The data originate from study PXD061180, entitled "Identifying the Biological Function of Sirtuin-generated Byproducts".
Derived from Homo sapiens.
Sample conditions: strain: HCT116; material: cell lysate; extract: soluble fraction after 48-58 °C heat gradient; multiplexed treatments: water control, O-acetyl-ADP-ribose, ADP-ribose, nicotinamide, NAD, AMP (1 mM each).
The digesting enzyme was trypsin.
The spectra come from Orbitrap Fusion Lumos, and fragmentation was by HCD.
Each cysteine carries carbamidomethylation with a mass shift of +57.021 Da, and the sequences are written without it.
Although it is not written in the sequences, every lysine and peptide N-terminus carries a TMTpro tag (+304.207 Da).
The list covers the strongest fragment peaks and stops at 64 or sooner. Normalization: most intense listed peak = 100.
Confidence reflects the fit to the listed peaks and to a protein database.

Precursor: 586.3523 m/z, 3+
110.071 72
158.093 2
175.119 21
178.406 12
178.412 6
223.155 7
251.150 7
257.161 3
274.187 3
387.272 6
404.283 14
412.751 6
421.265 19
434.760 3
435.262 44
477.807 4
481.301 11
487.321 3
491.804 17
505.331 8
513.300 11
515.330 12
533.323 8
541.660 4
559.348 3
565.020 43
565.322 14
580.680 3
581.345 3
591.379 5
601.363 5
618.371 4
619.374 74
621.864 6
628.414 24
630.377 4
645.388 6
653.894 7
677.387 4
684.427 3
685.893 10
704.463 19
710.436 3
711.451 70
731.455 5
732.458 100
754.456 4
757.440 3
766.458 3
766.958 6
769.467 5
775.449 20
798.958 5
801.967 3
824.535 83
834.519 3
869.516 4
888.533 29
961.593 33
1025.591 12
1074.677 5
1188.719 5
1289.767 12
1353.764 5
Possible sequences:
1) VTNLHLM[Oxidation]LQLVR, 99%
Mods: oxidation on M7
Elemental formula: C72[13C]7H138N20[15N]2O20S
Monoisotopic mass: 1756.0354 Da
Precursor mass error: -0.2 ppm
Explained intensity: 87%
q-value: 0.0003
Protein's organism: Homo sapiens
Precursor neutral mass: 1756.035 Da
Fragment assignments:
110.071	H immonium
158.093	y1-NH3
175.119	y1
223.155	internal LH-CO
251.150	internal LH
257.161	y2-NH3
274.187	y2
387.272	y3
404.283	b1
435.262	b5 2+
481.301	y8-CH4SO 2+
487.321	b2-H2O
491.804	b6 2+
505.331	b2
513.300	y8 2+
515.330	y4
565.020	parent-CH4SO 3+
565.322	b7 2+
580.680	parent-NH3 3+
591.379	a3
601.363	b3-H2O
619.374	b3
621.864	b8 2+
628.414	y5
645.388	y11-CH4SO 2+
677.387	y11 2+
685.893	b9 2+
704.463	a4
711.451	y6-CH4SO
732.458	b4
775.449	y6
824.535	y7-CH4SO
869.516	b5
888.533	y7
961.593	y8-CH4SO
1025.591	y8
1074.677	y9-CH4SO
1188.719	y10-CH4SO
1289.767	y11-CH4SO
1353.764	y11